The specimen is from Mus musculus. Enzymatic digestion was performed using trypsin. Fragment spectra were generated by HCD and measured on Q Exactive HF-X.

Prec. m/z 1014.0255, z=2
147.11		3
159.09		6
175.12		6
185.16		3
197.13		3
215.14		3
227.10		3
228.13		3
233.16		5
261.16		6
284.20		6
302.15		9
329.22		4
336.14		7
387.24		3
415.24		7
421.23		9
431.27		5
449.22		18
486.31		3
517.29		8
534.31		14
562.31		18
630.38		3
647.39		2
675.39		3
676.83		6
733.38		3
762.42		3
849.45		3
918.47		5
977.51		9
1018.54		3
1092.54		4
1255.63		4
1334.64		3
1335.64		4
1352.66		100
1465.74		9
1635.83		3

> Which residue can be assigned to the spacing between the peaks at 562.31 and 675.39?
That is a gap of 113.08, so it matches leucine or isoleucine (L/I) (residue mass 113.08).

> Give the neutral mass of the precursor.
Evaluating 2 × (m/z − 1.00728) gives 2026.036 Da.

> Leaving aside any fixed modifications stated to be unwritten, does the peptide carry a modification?
No.

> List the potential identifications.
IFMGLIPYDQSGFVNGIR
Match confidence: 99%

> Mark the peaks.
175.12 → y1
762.42 → y7
849.45 → y8
977.51 → y9
1092.54 → y10
1255.63 → y11
1352.66 → y12
676.83 → y12++
1465.74 → y13
733.38 → y13++
1635.83 → y15
261.16 → b2
449.22 → b4
562.31 → b5
675.39 → b6
1334.64 → y12-H2O
1335.64 → y12-NH3
233.16 → a2
421.23 → a4
534.31 → a5
647.39 → a6
284.20 → int. GLI
302.15 → int. MGL
336.14 → int. FMG
415.24 → int. MGLI

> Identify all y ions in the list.
y1, y7, y8, y9, y10, y11, y12, y13 and y15.

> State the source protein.
Mediator of RNA polymerase II transcription subunit 25 (Med25, Q8VCB2), residues 521 to 538.